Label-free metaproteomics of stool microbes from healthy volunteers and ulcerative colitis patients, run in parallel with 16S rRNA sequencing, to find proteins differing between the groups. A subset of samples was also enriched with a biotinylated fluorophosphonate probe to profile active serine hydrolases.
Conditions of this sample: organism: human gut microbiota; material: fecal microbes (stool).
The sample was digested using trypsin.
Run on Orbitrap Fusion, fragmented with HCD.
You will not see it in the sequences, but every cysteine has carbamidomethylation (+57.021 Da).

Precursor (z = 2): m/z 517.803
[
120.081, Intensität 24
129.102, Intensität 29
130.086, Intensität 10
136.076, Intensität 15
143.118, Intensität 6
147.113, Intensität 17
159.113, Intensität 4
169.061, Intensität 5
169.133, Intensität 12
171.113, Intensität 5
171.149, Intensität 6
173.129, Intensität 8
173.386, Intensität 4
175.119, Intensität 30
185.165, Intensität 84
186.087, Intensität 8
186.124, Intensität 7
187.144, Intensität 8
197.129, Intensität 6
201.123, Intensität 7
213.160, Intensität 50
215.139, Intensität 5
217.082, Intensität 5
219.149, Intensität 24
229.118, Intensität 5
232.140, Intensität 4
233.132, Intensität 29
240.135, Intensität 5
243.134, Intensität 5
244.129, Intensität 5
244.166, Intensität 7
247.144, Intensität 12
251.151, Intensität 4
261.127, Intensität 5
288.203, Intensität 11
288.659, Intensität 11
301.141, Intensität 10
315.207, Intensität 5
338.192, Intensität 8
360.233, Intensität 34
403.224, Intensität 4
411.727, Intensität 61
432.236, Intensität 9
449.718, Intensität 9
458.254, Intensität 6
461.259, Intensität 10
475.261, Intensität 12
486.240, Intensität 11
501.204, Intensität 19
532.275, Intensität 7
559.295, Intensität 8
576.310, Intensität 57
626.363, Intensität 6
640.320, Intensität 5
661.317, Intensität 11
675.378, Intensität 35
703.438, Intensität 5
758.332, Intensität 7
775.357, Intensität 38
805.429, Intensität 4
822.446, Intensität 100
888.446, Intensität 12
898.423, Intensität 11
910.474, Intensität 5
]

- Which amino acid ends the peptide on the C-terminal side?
  Arginine, R.

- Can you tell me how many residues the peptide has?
  A total of 9 residues.

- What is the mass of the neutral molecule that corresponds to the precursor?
  The value is 1033.591 Da, the product of (m/z − 1.00728) and 2.

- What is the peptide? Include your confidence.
  LVFVTDKGR [99%]

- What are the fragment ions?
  [(175.119, "y1"), (232.140, "y2"), (475.261, "y4"), (576.310, "y5"), (288.659, "y5(2+)"), (338.192, "y6(2+)"), (822.446, "y7"), (411.727, "y7(2+)"), (461.259, "y8(2+)"), (213.160, "b2"), (675.378, "b6"), (185.165, "a2"), (173.129, "int VT-CO"), (186.124, "int KG"), (201.123, "int VT"), (217.082, "int TD"), (219.149, "int VF-CO"), (244.129, "int DK"), (247.144, "int VF"), (120.081, "imm. F")]

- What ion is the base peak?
  m/z 822.446 is identified as y7, representing the last 7 residues (FVTDKGR), charge 1+.

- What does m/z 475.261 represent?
  The peak at m/z 475.261 belongs to y4, i.e. the last 4 residues (DKGR), charge 1+.

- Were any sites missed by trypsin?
  Cleavage did not occur after K7; the total is 1.

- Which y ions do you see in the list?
  y1, y2, y4, y5, y6, y7 and y8.